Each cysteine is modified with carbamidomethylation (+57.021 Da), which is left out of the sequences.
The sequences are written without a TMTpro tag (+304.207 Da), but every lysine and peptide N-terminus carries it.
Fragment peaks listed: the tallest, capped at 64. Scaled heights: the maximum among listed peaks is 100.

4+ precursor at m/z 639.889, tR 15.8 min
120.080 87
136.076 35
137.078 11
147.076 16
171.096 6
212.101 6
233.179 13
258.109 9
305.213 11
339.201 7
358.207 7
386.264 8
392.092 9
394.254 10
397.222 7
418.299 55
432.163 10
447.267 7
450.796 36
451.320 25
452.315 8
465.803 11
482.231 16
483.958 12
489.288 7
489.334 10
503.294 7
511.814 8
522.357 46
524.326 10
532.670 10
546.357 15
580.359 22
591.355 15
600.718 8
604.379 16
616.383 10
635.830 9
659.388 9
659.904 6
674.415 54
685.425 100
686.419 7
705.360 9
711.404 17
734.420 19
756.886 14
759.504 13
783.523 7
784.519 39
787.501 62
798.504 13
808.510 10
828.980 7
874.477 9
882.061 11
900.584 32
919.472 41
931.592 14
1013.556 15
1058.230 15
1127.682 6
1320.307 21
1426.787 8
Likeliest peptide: IAGAGLLFVGGGIGGTILYAK - 0.99
Modifications: only the fixed ones; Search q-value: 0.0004; Source protein: MICOS complex subunit MIC60 (IMMT, Q16891); Location: 46-66; Species: Homo sapiens; Precursor neutral mass: 2555.527 Da; Residues the ladder does not order: A4-G5, F8-I17
Marked peaks:
451.32: y1
522.36: y2
685.43: y3
798.50: y4
828.98: y14(2+)
418.30: b1
489.33: b2
546.36: b3
674.42: b5
787.50: b6
900.58: b7
759.50: a6
120.08: Imm-F
136.08: Imm-Y
305.21: cleaved tag

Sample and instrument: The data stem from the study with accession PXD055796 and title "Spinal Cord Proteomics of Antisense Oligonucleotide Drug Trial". Source species: Homo sapiens. Sample conditions: run type: fraction series; material: spinal cord tissue; extract: high-pH reversed-phase peptide fraction; fraction: 62. For digestion, trypsin was used. MS instrument: Orbitrap Astral | fragmentation: HCD.